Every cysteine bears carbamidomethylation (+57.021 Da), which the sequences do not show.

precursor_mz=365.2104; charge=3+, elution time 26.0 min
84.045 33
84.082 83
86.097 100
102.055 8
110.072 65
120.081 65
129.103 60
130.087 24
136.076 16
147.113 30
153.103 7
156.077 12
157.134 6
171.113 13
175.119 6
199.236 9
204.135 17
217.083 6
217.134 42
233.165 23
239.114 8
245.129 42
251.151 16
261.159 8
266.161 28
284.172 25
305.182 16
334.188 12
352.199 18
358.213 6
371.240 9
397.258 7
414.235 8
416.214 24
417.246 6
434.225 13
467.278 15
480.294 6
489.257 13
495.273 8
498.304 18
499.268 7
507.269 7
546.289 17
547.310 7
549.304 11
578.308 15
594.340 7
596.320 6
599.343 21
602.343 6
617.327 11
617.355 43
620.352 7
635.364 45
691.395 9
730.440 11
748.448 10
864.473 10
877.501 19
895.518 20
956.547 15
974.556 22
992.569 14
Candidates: {"TPFIHTIHK": 0.99}
Modified residues: none
Explained intensity: 74%
Bonds covered: 8 of 8
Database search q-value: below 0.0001
Protein: Protein HflC (hflC, A0AAE6M656)
Measured neutral mass: 1092.609 Da
Ions assigned:
84.045 33 none
84.082 83 imm(K-NH3)
86.097 100 imm(L/I)
102.055 8 none
110.072 65 imm(H)
120.081 65 imm(F)
129.103 60 y1-H2O
130.087 24 y1-NH3
136.076 16 none
147.113 30 y1
153.103 7 none
156.077 12 none
157.134 6 none
171.113 13 a2
175.119 6 none
199.236 9 none
204.135 17 none
217.083 6 none
217.134 42 int(PF-CO)
233.165 23 int(FI-CO)
239.114 8 int(HT)
245.129 42 int(PF)
251.151 16 int(IH)
261.159 8 int(FI)
266.161 28 y2-H2O
284.172 25 y2
305.182 16 none
334.188 12 int(IHT-H2O)
352.199 18 int(IHT)
358.213 6 int(PFI)
371.240 9 none
397.258 7 y3
414.235 8 none
416.214 24 none
417.246 6 none
434.225 13 none
467.278 15 none
480.294 6 y4-H2O
489.257 13 int(HTIH)
495.273 8 int(PFIH)
498.304 18 y4
499.268 7 int(FIHT)
507.269 7 none
546.289 17 none
547.310 7 p 2+
549.304 11 none
578.308 15 b5-H2O
594.340 7 none
596.320 6 b5
599.343 21 none
602.343 6 none
617.327 11 none
617.355 43 y5-H2O
620.352 7 none
635.364 45 y5
691.395 9 none
730.440 11 y6-H2O
748.448 10 y6
864.473 10 none
877.501 19 y7-H2O
895.518 20 y7
956.547 15 none
974.556 22 y8-H2O
992.569 14 y8

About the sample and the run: Sample conditions: organism: Treponema phagedenis; material: cell pellet. Proteins were subjected to digestion with trypsin. Spectrometer: Q Exactive.